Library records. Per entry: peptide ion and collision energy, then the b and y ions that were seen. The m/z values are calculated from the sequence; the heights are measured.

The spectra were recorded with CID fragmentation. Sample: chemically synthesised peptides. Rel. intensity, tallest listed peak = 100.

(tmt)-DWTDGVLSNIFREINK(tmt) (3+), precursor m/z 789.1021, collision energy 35
mz 345.197 | relInt 22 | label b1
mz 376.276 | relInt 11 | label y1
mz 444.777 | relInt 2 | label y5^2+
mz 490.319 | relInt 15 | label y2
mz 518.311 | relInt 3 | label y6^2+
mz 531.276 | relInt 9 | label b2
mz 574.853 | relInt 3 | label y7^2+
mz 603.403 | relInt 14 | label y3
mz 632.324 | relInt 11 | label b3
mz 675.391 | relInt 11 | label y9^2+
mz 731.933 | relInt 10 | label y10^2+
mz 732.445 | relInt 24 | label y4
mz 747.351 | relInt 82 | label b4
mz 804.373 | relInt 12 | label b5
mz 809.978 | relInt 100 | label y12^2+
mz 817.430 | relInt 9 | label b12^2+
mz 867.491 | relInt 17 | label y13^2+
mz 881.952 | relInt 7 | label b13^2+
mz 888.546 | relInt 2 | label y5
mz 903.441 | relInt 22 | label b6
mz 918.015 | relInt 12 | label y14^2+
mz 938.494 | relInt 3 | label b14^2+
mz 995.515 | relInt 16 | label b15^2+
mz 1011.055 | relInt 60 | label y15^2+
mz 1016.525 | relInt 12 | label b7
mz 1035.615 | relInt 3 | label y6
mz 1103.557 | relInt 17 | label b8
mz 1148.699 | relInt 1 | label y7
mz 1217.600 | relInt 7 | label b9
mz 1262.742 | relInt 2 | label y8
mz 1330.684 | relInt 3 | label b10
mz 1349.774 | relInt 2 | label y9
mz 1462.858 | relInt 8 | label y10
mz 1477.752 | relInt 1 | label b11

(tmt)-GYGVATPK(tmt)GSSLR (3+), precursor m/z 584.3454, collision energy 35
mz 175.119 | relInt 10 | label y1
mz 188.121 | relInt 2 | label y3^2+
mz 231.637 | relInt 1 | label y4^2+
mz 287.192 | relInt 9 | label b1
mz 288.203 | relInt 4 | label y2
mz 375.235 | relInt 3 | label y3
mz 450.255 | relInt 10 | label b2
mz 462.267 | relInt 4 | label y4
mz 487.303 | relInt 73 | label y7^2+
mz 507.276 | relInt 27 | label b3
mz 519.289 | relInt 14 | label y5
mz 537.827 | relInt 29 | label y8^2+
mz 573.346 | relInt 53 | label y9^2+
mz 606.345 | relInt 39 | label b4
mz 616.874 | relInt 40 | label b8^2+
mz 622.880 | relInt 13 | label y10^2+
mz 645.385 | relInt 15 | label b9^2+
mz 651.391 | relInt 36 | label y11^2+
mz 677.382 | relInt 41 | label b5
mz 688.901 | relInt 28 | label b10^2+
mz 732.417 | relInt 76 | label b11^2+
mz 732.922 | relInt 11 | label y12^2+
mz 778.430 | relInt 27 | label b6
mz 788.959 | relInt 100 | label b12^2+
mz 875.482 | relInt 1 | label b7
mz 973.599 | relInt 16 | label y7
mz 1074.647 | relInt 3 | label y8
mz 1145.684 | relInt 3 | label y9

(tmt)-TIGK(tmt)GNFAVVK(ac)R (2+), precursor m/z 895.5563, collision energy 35
mz 331.218 | relInt 16 | label b1
mz 345.224 | relInt 9 | label y2
mz 444.293 | relInt 26 | label y3
mz 501.323 | relInt 8 | label b3
mz 515.326 | relInt 6 | label b6^2+
mz 543.361 | relInt 13 | label y4
mz 588.861 | relInt 31 | label b7^2+
mz 614.398 | relInt 13 | label y5
mz 624.379 | relInt 53 | label b8^2+
mz 645.398 | relInt 12 | label y9^2+
mz 673.913 | relInt 100 | label b9^2+
mz 723.448 | relInt 49 | label b10^2+
mz 730.451 | relInt 49 | label y11^2+
mz 761.467 | relInt 16 | label y6
mz 808.500 | relInt 69 | label b11^2+
mz 858.581 | relInt 42 | label b4
mz 875.510 | relInt 11 | label y7
mz 915.603 | relInt 11 | label b5
mz 932.531 | relInt 51 | label y8
mz 1029.646 | relInt 18 | label b6
mz 1176.714 | relInt 15 | label b7
mz 1247.751 | relInt 26 | label b8
mz 1289.789 | relInt 12 | label y9
mz 1346.811 | relInt 96 | label y10
mz 1445.888 | relInt 24 | label b10
mz 1459.895 | relInt 23 | label y11
mz 1615.994 | relInt 45 | label b11

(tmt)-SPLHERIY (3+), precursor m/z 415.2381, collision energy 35
mz 182.081 | relInt 5 | label y1
mz 295.165 | relInt 2 | label y2
mz 317.202 | relInt 47 | label b1
mz 332.703 | relInt 25 | label b4^2+
mz 359.188 | relInt 100 | label y5^2+
mz 397.224 | relInt 13 | label b5^2+
mz 451.266 | relInt 13 | label y3
mz 464.256 | relInt 4 | label y7^2+
mz 475.274 | relInt 16 | label b6^2+
mz 527.339 | relInt 86 | label b3
mz 531.817 | relInt 17 | label b7^2+
mz 580.309 | relInt 66 | label y4
mz 717.368 | relInt 24 | label y5

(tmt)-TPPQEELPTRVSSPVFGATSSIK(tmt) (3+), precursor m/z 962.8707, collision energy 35
mz 331.218 | relInt 9 | label b1
mz 332.216 | relInt 1 | label y4^2+
mz 376.276 | relInt 9 | label y1
mz 489.360 | relInt 5 | label y2
mz 576.392 | relInt 5 | label y3
mz 661.880 | relInt 2 | label y11^2+
mz 663.424 | relInt 9 | label y4
mz 689.880 | relInt 3 | label b10^2+
mz 764.472 | relInt 8 | label y5
mz 782.425 | relInt 4 | label b5
mz 782.930 | relInt 2 | label b12^2+
mz 826.446 | relInt 5 | label b13^2+
mz 832.980 | relInt 3 | label y14^2+
mz 835.509 | relInt 3 | label y6
mz 874.973 | relInt 1 | label b14^2+
mz 883.504 | relInt 2 | label y15^2+
mz 892.530 | relInt 9 | label y7
mz 911.467 | relInt 10 | label b6
mz 924.507 | relInt 4 | label b15^2+
mz 932.031 | relInt 9 | label y16^2+
mz 988.573 | relInt 19 | label y17^2+
mz 998.041 | relInt 5 | label b16^2+
mz 1024.551 | relInt 6 | label b7
mz 1026.552 | relInt 4 | label b17^2+
mz 1039.599 | relInt 5 | label y8
mz 1053.094 | relInt 13 | label y18^2+
mz 1062.070 | relInt 5 | label b18^2+
mz 1112.594 | relInt 3 | label b19^2+
mz 1117.615 | relInt 3 | label y19^2+
mz 1138.667 | relInt 1 | label y9
mz 1156.110 | relInt 3 | label b20^2+
mz 1181.644 | relInt 3 | label y20^2+
mz 1199.626 | relInt 4 | label b21^2+
mz 1230.171 | relInt 9 | label y21^2+
mz 1235.720 | relInt 5 | label y10
mz 1256.168 | relInt 6 | label b22^2+
mz 1278.697 | relInt 100 | label y22^2+
mz 1322.752 | relInt 2 | label y11
mz 1409.784 | relInt 2 | label y12
mz 1508.852 | relInt 2 | label y13

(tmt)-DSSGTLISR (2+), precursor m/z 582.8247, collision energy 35
mz 175.119 | relInt 10 | label y1
mz 244.663 | relInt 19 | label y4^2+
mz 262.151 | relInt 7 | label y2
mz 345.197 | relInt 48 | label b1
mz 375.235 | relInt 5 | label y3
mz 432.229 | relInt 12 | label b2
mz 488.319 | relInt 7 | label y4
mz 519.261 | relInt 11 | label b3
mz 576.283 | relInt 5 | label b4
mz 589.367 | relInt 3 | label y5
mz 646.388 | relInt 13 | label y6
mz 677.330 | relInt 39 | label b5
mz 733.420 | relInt 18 | label y7
mz 790.414 | relInt 100 | label b6
mz 820.452 | relInt 86 | label y8
mz 903.498 | relInt 73 | label b7
mz 990.531 | relInt 36 | label b8

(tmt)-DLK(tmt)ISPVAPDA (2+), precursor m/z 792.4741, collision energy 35
mz 302.135 | relInt 7 | label y3
mz 345.197 | relInt 4 | label b1
mz 373.172 | relInt 2 | label y4
mz 508.331 | relInt 9 | label b5^2+
mz 556.858 | relInt 2 | label b6^2+
mz 569.293 | relInt 5 | label y6
mz 606.392 | relInt 60 | label b7^2+
mz 620.379 | relInt 2 | label y10^2+
mz 641.910 | relInt 100 | label b8^2+
mz 656.325 | relInt 2 | label y7
mz 690.437 | relInt 2 | label b9^2+
mz 747.950 | relInt 65 | label b10^2+
mz 769.409 | relInt 3 | label y8
mz 815.539 | relInt 3 | label b3
mz 928.623 | relInt 5 | label b4
mz 1015.655 | relInt 9 | label b5
mz 1126.667 | relInt 1 | label y9
mz 1211.776 | relInt 5 | label b7
mz 1239.751 | relInt 3 | label y10
mz 1282.813 | relInt 12 | label b8

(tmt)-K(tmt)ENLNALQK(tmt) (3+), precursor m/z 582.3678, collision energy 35
mz 188.642 | relInt 1 | label y1^2+
mz 294.218 | relInt 3 | label b1^2+
mz 309.213 | relInt 1 | label y3^2+
mz 344.731 | relInt 13 | label y4^2+
mz 358.739 | relInt 17 | label b2^2+
mz 376.276 | relInt 44 | label y1
mz 401.753 | relInt 6 | label y5^2+
mz 415.760 | relInt 26 | label b3^2+
mz 458.295 | relInt 31 | label y6^2+
mz 472.302 | relInt 20 | label b4^2+
mz 504.334 | relInt 60 | label y2
mz 515.316 | relInt 12 | label y7^2+
mz 529.324 | relInt 85 | label b5^2+
mz 564.843 | relInt 100 | label b6^2+
mz 587.428 | relInt 2 | label b1
mz 617.418 | relInt 28 | label y3
mz 621.385 | relInt 27 | label b7^2+
mz 685.414 | relInt 29 | label b8^2+
mz 688.456 | relInt 23 | label y4
mz 716.471 | relInt 5 | label b2
mz 802.498 | relInt 18 | label y5
mz 830.514 | relInt 3 | label b3
mz 915.582 | relInt 5 | label y6
mz 943.598 | relInt 3 | label b4
mz 1029.625 | relInt 4 | label y7
mz 1057.641 | relInt 2 | label b5
mz 1128.678 | relInt 2 | label b6
mz 1158.668 | relInt 1 | label y8
mz 1241.762 | relInt 1 | label b7

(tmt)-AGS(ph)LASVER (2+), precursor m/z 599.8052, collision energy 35
mz 175.119 | relInt 19 | label y1
mz 301.207 | relInt 12 | label b1
mz 304.162 | relInt 12 | label y2
mz 358.229 | relInt 10 | label b2
mz 403.230 | relInt 19 | label y3
mz 490.262 | relInt 60 | label y4
mz 525.227 | relInt 9 | label b3
mz 561.299 | relInt 61 | label y5
mz 638.311 | relInt 5 | label b4
mz 674.383 | relInt 100 | label y6
mz 709.348 | relInt 44 | label b5
mz 796.380 | relInt 3 | label b6
mz 841.382 | relInt 5 | label y7
mz 895.449 | relInt 3 | label b7
mz 898.403 | relInt 4 | label y8
mz 1024.491 | relInt 38 | label b8